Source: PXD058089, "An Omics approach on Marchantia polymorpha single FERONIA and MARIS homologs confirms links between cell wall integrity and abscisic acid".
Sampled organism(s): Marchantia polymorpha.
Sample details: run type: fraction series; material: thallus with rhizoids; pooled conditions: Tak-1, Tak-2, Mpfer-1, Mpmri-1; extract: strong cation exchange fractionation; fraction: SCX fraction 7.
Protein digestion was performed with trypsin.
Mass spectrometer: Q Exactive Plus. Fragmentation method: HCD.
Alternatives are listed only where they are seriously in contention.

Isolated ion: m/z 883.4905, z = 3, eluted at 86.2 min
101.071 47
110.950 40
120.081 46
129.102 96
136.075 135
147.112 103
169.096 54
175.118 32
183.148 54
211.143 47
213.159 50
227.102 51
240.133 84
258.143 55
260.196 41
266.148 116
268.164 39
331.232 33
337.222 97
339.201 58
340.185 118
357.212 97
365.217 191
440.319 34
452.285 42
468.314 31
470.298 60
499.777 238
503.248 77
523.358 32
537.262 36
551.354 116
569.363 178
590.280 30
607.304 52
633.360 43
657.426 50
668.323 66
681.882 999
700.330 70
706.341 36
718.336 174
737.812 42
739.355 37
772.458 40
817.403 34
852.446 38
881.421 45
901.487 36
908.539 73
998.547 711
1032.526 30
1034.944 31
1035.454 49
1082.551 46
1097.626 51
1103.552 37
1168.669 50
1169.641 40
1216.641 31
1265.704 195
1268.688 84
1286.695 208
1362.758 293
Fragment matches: y1 (147.112), y2 (260.196), y3 (331.232), y6 (657.426), y7 (772.458), y8 (901.487), y9 (998.547), y9^2 (499.777), y12 (1265.704), y12^2 (633.360), y13 (1362.758), y13^2 (681.882), b2 (258.143), b3 (357.212), b4 (470.298), b5 (569.363), b8 (908.539), b11 (1286.695), y1-H2O (129.102), b2-H2O (240.133), b3-H2O (339.201), b3-NH3 (340.185), b4-H2O (452.285), b5-H2O (551.354), b11-H2O (1268.688), int PA (169.096), int PL-CO (183.148), int PL (211.143), int VI (213.159), int PE (227.102), int PPA (266.148), int PAV (268.164), int PPAV (365.217), int KVIV (440.319), int PLEY (503.248), int PLEYS (590.280), int PEDLNV (668.323), int PLEYSQ (718.336), Q immonium (101.071), Y immonium (136.075)
Putative peptide: EKVIVPLEYSQPPAVPEDLNVAIK
Confidence: 99%
Mods: none
Molecular formula: C122H198N28O37
Error: +0.9 ppm
Explained intensity: 83%
Backbone bonds with an ion: 14 of 23